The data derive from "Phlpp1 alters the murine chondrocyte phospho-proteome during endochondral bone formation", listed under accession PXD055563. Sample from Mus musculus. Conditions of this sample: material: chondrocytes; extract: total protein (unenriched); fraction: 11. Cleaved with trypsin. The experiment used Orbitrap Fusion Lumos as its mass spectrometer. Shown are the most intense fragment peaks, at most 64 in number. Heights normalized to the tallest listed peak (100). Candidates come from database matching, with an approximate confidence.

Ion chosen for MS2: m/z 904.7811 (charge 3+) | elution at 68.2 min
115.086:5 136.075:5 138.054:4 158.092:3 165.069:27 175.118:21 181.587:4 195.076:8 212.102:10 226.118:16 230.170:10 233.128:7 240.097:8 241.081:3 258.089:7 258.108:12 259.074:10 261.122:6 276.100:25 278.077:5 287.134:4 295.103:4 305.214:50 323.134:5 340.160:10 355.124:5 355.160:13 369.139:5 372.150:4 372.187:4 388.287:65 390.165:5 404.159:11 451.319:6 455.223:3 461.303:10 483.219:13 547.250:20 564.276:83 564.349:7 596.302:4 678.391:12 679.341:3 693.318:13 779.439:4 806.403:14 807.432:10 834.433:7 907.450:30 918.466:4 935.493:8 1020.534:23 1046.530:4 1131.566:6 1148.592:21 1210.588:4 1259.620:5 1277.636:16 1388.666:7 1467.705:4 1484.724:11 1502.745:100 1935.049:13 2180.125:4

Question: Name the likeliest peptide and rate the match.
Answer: M[Oxidation]QQENMK[TMTpro]PQEQLTLEPYER [0.99]

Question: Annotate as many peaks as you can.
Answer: Y immonium (136.075) | y1-NH3 (158.092) | y1 (175.118) | b2-CH4SO (212.102) | internal PQ (226.118) | internal PY-CO (233.128) | internal QE-H2O (240.097) | b2-H2O (258.089) | internal QE (258.108) | b2-NH3 (259.074) | internal PY (261.122) | b2 (276.100) | y2-NH3 (287.134) | whole tag (305.214) | b3-CH4SO (340.160) | internal PQE (355.160) | internal QEN (372.150) | internal EPY (390.165) | b3 (404.159) | internal PQEQ (483.219) | y4-NH3 (547.250) | y4 (564.276) | internal MK[TMTpro] (564.349) | internal PQEQL (596.302) | internal NMK[TMTpro] (678.391) | y5 (693.318) | y6 (806.403) | internal ENMK[TMTpro] (807.432) | y7 (907.450) | y8 (1020.534) | y9-NH3 (1131.566) | y9 (1148.592) | b7 (1210.588) | y10-H2O (1259.620) | y10 (1277.636) | y11-NH3 (1388.666) | y12-H2O (1484.724) | y12 (1502.745) | y13 (1935.049) | y15 (2180.125)

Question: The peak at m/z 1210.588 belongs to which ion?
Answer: m/z 1210.588 represents b7, namely the first 7 residues (MQQENMK), charge 1+.